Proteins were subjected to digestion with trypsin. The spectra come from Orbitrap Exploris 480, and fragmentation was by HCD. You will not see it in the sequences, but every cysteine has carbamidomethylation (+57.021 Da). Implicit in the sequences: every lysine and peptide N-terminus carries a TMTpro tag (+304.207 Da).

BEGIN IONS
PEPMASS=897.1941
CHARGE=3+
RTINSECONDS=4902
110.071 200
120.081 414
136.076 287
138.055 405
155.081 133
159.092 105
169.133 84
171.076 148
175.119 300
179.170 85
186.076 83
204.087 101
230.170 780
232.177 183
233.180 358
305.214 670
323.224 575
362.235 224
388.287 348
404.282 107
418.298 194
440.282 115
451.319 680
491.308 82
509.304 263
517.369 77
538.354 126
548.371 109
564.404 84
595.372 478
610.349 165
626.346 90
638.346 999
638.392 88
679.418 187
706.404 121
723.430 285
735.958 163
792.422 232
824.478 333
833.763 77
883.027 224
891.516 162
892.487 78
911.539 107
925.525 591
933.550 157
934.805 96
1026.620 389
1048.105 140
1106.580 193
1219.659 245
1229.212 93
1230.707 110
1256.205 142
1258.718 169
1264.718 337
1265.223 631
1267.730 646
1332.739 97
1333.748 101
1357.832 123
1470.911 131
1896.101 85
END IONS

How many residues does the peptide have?
17 residues in total.

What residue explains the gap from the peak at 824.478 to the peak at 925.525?
For a gap of 101.047, the match is threonine (T), with residue mass 101.048.

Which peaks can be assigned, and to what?
y1 at 451.319 | y2 at 538.354 | y3 at 595.372 | y4 at 723.430 | y5 at 824.478 | y6 at 925.525 | y7 at 1357.832 | y7(2+) at 679.418 | y8 at 1470.911 | y8(2+) at 735.958 | y14(2+) at 1026.620 | b1 at 362.235 | b2 at 509.304 | b3 at 638.346 | b5 at 792.422 | b8 at 1106.580 | b9 at 1219.659 | b10 at 1332.739 | b11(2+) at 883.027 | b12(2+) at 933.550 | b14(2+) at 1048.105 | y4-NH3 at 706.404 | a3 at 610.349 | prec-NH3(3+) at 891.516 | internal-PG at 155.081 | immonium F at 120.081 | whole tag at 305.214 | b10 13C at 1333.748

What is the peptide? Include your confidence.
GFEPGVTNILKTTQGSK
Match probability: 0.99
Could also be: none in contention